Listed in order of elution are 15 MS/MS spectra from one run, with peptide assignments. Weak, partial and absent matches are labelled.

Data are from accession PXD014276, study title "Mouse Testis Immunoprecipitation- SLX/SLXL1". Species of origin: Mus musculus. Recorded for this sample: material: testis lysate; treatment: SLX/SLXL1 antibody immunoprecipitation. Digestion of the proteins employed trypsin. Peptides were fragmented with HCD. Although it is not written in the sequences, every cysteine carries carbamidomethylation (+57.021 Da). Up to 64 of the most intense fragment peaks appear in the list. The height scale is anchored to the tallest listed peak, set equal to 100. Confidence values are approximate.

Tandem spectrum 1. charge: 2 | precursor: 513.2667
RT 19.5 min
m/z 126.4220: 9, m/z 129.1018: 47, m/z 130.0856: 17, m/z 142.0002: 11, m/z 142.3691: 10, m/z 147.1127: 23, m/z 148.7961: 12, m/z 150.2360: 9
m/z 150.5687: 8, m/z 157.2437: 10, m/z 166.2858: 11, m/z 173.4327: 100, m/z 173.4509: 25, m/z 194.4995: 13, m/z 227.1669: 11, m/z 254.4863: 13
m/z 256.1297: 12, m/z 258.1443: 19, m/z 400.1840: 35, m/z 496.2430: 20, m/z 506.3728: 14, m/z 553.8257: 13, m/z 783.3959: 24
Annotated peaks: no assignments
Possible peptides: not identified

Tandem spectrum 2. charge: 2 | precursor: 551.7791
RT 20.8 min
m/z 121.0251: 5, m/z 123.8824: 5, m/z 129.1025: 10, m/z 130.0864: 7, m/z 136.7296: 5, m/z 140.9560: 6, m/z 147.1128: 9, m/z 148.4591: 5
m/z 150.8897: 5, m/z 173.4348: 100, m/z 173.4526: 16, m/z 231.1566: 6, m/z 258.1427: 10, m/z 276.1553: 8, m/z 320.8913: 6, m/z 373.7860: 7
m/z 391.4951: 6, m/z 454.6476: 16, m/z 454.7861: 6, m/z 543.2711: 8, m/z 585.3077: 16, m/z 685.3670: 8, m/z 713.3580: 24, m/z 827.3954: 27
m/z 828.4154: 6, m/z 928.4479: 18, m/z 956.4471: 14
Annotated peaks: 147.11 is y_1, 276.16 is y_2, 585.31 is b_5, 713.36 is b_6, 827.40 is b_7, 956.45 is b_8, 129.10 is y_1-H2O, 130.09 is y_1-NH3, 258.14 is y_2-H2O, 685.37 is a_6, 928.45 is a_8, 543.27 is precursor-NH3++
Possible peptides:
  AIRDEQNEK (confidence 85%)
Modifications: none
Calculated mass: 1101.5415 Da

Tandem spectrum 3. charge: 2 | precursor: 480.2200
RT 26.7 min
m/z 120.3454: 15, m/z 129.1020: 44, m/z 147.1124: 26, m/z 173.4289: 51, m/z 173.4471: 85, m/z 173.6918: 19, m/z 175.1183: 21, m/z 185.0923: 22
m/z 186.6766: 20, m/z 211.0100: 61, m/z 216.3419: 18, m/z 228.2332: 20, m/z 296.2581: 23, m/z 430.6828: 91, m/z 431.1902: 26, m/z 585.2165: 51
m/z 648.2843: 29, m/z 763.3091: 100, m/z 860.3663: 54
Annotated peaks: 147.11 is y_1, 648.28 is y_5, 763.31 is y_6, 860.37 is y_7, 430.68 is y_7++, 129.10 is y_1-H2O, 585.22 is int. PDEQD
Possible peptides:
  VPDEQDEK (confidence 90%)
Modifications: none
Calculated mass: 958.4244 Da

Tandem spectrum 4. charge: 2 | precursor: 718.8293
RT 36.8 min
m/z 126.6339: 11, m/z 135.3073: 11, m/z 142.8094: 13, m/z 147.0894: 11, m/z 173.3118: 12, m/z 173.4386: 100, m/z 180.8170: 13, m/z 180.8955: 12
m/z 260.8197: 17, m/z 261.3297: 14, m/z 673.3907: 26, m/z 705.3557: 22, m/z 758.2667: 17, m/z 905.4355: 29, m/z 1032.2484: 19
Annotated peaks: 705.36 is y_6, 905.44 is y_8
Possible peptides:
  LDESSAEEADKSR (confidence 60%)

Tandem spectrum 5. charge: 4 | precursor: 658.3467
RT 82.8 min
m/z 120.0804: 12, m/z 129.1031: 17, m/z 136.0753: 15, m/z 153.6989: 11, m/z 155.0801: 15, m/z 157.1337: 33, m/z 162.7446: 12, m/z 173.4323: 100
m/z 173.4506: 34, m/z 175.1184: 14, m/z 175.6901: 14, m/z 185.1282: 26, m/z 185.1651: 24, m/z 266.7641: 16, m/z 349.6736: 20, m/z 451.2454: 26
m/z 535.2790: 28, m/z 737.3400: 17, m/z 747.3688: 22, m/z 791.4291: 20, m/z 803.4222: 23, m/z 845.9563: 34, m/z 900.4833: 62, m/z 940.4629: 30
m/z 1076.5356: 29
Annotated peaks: 803.42 is y_8, 900.48 is y_9, 845.96 is y_16++, 535.28 is b_4, 349.67 is b_5++, 940.46 is b_7, 129.10 is y_1-H2O, 120.08 is F immonium, 136.08 is Y immonium
Possible peptides:
  HFIHYLEPPEKEPLPGQGTALEK (confidence 60%)

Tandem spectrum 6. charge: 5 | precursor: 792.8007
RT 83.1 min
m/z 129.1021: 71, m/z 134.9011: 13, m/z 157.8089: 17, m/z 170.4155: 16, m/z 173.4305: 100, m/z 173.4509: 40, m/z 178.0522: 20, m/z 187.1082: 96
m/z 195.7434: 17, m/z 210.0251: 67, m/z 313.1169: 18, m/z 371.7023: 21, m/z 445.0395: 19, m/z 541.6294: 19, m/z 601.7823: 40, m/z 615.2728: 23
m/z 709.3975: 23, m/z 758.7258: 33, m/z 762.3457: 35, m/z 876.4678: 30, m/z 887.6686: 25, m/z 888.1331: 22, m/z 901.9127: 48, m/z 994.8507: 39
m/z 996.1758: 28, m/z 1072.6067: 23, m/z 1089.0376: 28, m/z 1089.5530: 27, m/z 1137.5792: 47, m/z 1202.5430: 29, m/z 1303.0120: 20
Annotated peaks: 615.27 is y_5, 762.35 is y_6, 1202.54 is y_10, 601.78 is y_10++, 1089.04 is y_21++, 1137.58 is y_22++, 758.73 is y_22+++, 994.85 is y_29+++, 129.10 is y_1-H2O, 187.11 is a_2
Possible peptides:
  DVNDTASFKPPEVASKPPGASLAGPKPVPQSQFSEHDK (confidence 60%)

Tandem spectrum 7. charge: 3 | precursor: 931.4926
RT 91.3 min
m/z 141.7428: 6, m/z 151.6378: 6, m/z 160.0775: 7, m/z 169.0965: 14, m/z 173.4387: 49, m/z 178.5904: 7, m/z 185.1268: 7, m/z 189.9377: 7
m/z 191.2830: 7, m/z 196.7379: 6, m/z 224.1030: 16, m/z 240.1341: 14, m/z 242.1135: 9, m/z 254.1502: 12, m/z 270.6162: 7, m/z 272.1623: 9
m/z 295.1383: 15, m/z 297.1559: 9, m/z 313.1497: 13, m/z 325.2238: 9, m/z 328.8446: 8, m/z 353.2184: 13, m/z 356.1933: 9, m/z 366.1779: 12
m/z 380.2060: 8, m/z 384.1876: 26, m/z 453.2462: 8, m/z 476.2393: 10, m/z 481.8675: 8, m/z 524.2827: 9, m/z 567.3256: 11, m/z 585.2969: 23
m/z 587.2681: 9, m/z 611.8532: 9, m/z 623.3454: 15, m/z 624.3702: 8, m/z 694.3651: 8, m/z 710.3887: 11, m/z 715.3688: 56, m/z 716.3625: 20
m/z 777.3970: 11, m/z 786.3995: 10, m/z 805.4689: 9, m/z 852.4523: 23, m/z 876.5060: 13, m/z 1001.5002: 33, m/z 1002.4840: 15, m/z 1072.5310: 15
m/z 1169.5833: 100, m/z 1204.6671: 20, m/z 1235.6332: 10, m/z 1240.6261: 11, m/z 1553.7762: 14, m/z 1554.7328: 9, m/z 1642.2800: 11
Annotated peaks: no assignments
Possible peptides: unidentified

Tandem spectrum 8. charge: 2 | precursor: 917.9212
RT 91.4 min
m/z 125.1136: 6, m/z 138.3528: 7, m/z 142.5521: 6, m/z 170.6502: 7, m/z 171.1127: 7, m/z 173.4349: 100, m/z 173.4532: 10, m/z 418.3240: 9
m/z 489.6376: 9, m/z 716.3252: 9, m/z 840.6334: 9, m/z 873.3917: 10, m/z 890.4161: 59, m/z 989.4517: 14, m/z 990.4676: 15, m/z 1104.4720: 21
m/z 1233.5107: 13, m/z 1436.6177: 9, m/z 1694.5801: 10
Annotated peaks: no assignments
Possible peptides: unidentified

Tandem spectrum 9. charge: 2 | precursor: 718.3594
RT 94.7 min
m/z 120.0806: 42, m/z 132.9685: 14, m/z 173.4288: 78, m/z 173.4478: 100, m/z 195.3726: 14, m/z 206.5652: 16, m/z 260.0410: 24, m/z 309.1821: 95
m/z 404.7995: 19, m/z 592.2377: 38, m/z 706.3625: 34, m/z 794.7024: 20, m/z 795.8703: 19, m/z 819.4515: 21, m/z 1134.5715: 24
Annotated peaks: 706.36 is y_6, 819.45 is y_7, 1134.57 is y_10
Possible peptides:
  GLMSNNLTELDTK (confidence 90%)
Modifications: none
Calculated mass: 1434.7024 Da

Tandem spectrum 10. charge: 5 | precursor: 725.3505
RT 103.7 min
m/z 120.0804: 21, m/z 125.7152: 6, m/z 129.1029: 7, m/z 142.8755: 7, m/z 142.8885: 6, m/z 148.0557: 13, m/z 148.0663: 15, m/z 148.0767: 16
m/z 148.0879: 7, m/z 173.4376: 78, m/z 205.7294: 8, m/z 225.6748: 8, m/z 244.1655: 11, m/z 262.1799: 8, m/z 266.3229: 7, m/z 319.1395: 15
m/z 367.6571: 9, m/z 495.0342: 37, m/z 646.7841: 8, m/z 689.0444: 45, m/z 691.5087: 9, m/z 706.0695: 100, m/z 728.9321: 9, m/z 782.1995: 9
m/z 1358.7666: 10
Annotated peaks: no assignments
Possible peptides: none found

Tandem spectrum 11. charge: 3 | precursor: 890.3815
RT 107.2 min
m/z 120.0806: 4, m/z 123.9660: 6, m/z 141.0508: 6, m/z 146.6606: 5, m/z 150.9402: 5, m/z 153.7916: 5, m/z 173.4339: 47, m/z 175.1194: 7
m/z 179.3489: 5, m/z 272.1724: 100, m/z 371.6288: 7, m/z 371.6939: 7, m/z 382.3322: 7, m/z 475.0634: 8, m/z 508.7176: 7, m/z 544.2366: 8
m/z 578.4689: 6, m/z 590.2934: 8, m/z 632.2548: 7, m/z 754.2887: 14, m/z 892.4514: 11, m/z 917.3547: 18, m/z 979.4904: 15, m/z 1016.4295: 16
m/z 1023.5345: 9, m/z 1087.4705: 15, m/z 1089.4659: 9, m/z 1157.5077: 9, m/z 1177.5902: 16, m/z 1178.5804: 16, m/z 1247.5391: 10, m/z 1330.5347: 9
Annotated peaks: no assignments
Possible peptides: no reliable match
Part of the spectrum fits: DVHNCQYVACMNPTSGSFTIDPR (3+, m/z 890.39): 175.12 is y_1, 272.17 is y_2, 754.29 is b_6, 892.45 is y_8, 917.35 is b_7, 979.49 is y_9, 1016.43 is b_8, 1177.59 is y_11

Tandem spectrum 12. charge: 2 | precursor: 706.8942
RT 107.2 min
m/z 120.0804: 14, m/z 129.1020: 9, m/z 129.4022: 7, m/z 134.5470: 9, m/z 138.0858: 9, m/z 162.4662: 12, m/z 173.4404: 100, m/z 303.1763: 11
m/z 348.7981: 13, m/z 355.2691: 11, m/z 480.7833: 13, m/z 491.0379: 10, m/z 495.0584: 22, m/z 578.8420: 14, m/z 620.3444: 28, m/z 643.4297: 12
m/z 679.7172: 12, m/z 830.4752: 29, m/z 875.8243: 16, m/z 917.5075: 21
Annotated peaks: 620.34 is y_5, 830.48 is y_7, 917.51 is y_8, 129.10 is y_1-H2O, 120.08 is F immonium
Possible peptides:
  SPTPLSPLPFQTK (confidence 90%)
Modifications: none
Calculated mass: 1411.7711 Da

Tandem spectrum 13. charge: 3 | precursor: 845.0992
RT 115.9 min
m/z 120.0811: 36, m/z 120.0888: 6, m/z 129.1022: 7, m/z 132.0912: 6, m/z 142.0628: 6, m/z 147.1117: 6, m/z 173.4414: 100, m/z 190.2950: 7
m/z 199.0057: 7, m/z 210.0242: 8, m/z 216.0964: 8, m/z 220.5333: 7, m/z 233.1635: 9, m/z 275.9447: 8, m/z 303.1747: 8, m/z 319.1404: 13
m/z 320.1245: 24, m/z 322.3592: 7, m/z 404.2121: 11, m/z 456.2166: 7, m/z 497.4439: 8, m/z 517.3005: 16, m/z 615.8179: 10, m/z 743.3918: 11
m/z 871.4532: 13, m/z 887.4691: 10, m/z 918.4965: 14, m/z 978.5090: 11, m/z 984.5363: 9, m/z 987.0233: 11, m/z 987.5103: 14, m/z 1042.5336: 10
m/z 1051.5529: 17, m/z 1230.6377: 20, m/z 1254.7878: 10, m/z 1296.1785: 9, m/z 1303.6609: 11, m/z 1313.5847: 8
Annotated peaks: no assignments
Possible peptides: unknown

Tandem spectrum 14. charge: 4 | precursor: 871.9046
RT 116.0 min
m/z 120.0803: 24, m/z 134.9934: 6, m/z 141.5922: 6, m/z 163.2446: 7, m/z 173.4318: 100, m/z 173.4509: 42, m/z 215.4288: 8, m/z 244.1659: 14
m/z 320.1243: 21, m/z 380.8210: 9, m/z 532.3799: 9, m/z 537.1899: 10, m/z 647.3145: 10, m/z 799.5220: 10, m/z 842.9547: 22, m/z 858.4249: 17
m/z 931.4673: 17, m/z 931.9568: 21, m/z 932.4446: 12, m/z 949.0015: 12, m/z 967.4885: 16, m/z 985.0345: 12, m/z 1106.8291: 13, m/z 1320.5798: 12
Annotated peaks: no assignments
Possible peptides: no confident match

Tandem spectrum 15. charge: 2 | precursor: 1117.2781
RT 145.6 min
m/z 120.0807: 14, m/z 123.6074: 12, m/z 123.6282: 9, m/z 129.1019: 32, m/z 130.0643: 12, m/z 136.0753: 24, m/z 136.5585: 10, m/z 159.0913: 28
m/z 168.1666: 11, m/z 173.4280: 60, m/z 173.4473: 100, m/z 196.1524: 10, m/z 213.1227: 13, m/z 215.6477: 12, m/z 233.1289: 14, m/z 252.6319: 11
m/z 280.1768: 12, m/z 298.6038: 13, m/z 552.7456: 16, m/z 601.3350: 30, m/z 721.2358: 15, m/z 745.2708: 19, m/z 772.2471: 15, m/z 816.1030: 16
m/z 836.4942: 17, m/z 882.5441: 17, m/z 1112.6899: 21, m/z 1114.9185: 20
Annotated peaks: no assignments
Possible peptides: no reliable match